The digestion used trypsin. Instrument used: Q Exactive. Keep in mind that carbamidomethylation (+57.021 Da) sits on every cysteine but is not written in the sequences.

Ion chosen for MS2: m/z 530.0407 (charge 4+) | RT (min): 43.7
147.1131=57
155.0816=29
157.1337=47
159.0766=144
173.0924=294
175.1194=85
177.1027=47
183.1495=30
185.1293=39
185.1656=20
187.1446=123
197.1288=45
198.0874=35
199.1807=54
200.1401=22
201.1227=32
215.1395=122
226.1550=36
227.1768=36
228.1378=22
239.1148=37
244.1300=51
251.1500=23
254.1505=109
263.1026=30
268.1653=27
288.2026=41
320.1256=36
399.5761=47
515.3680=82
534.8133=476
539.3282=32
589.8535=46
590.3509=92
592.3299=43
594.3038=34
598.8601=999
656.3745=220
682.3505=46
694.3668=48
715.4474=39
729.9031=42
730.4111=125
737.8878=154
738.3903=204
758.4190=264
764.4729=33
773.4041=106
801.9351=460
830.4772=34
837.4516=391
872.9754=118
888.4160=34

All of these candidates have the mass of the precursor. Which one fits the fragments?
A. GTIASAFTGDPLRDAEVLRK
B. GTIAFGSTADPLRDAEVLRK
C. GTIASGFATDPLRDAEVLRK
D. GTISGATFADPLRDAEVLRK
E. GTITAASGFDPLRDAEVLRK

Answer: E (GTITAASGFDPLRDAEVLRK).

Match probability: 0.99
Ions assigned:
598.8601  y(10)++
801.9351  y(14)++
837.4516  y(15)++
173.0924  int. TA
758.4190  y(13)++
656.3745  y(11)++
159.0766  b(2)+
187.1446  int. TI-CO
215.1395  int. TI
872.9754  y(16)++
254.1505  b(3)-H2O+
590.3509  y(10)-NH3++
515.3680  y(4)+
147.1131  y(1)+
244.1300  int. TAA
399.5761  y(10)+++
682.3505  int. PLRDAE
589.8535  y(10)-H2O++
197.1288  int. TI-H2O
729.9031  y(12)++
715.4474  y(6)+
320.1256  int. GFD
830.4772  y(7)+
263.1026  int. FD
155.0816  int. TA-H2O
200.1401  y(3)-NH3++